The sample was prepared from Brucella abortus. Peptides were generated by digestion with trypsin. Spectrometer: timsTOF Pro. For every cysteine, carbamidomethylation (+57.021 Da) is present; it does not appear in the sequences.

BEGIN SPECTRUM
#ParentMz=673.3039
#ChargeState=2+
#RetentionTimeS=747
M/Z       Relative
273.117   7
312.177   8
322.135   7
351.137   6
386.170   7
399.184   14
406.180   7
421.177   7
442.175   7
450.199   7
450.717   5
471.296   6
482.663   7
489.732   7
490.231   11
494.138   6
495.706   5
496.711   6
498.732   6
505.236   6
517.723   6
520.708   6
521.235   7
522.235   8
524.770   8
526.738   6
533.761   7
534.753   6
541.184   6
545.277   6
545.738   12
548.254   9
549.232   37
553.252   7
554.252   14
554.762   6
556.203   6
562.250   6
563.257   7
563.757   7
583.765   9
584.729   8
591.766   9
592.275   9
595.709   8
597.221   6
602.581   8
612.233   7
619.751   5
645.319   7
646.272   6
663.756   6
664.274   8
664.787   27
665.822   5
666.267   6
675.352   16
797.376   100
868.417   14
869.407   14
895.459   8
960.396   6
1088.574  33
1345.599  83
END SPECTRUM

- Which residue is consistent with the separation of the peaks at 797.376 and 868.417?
  A difference of 71.041 is observed; it matches alanine (A), residue mass 71.037.

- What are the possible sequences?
  YGEQAPQMEHR 99%

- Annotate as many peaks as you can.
  797.376 = y6, 1345.599 = p, 549.232 = b5, 664.787 = p-NH3++, 399.184 = y6++, 868.417 = y7, 554.252 = y4-H2O, 490.231 = y8-NH3++, 591.766 = y10++, 312.177 = y2, 521.235 = a5, 563.257 = y9++, 563.757 = y9++ iso1, 489.732 = y8-H2O++, 322.135 = a3, 498.732 = y8++, 646.272 = b6

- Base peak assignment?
  Identity of m/z 797.376: y6 - the last 6 residues (PQMEHR), charge 1+.

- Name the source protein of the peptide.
  histidine kinase (BruAb1_0632, Q57EC7), residues 122 to 132.

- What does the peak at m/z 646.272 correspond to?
  The ion b6 gives the peak at m/z 646.272; it corresponds to the first 6 residues (YGEQAP), charge 1+.